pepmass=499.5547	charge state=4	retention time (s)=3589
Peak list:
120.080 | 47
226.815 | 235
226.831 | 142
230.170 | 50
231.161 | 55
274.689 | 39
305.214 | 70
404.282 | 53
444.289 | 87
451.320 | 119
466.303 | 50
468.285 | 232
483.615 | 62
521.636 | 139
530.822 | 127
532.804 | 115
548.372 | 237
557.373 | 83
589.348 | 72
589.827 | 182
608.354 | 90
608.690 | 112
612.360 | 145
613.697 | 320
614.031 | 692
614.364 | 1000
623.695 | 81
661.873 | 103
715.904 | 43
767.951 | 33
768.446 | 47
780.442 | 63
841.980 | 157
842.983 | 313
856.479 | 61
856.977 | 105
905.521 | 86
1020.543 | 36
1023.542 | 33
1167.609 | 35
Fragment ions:
m/z 451.32: y1 +K(tmtpro)
m/z 548.37: y2 +P
m/z 274.69: y2++
m/z 466.30: y5++ +NLR
m/z 530.82: y6++ +E
m/z 661.87: y8++ +FD
m/z 767.95: y10++ +LV
m/z 231.16: b1++ +(tmtpro)-R
m/z 468.29: b5++
m/z 532.80: b6++ +E
m/z 589.83: b7++ +N
m/z 557.37: b2-NH3
m/z 715.90: b9-NH3++
m/z 120.08: imm. F
m/z 305.21: intact tag
m/z 768.45: y10++ isotope
Leading candidate: (tmtpro)-RLVFDENLRPK(tmtpro) (confident)
PTMs: a TMTpro tag on the N-terminus and a TMTpro tag on K11
Error: -1.3 ppm
Intensity explained: 27%
Bonds covered: 7 of 10
Measured neutral mass: 1994.190 Da

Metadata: enzyme=trypsin. These spectra were measured on Orbitrap Fusion Lumos.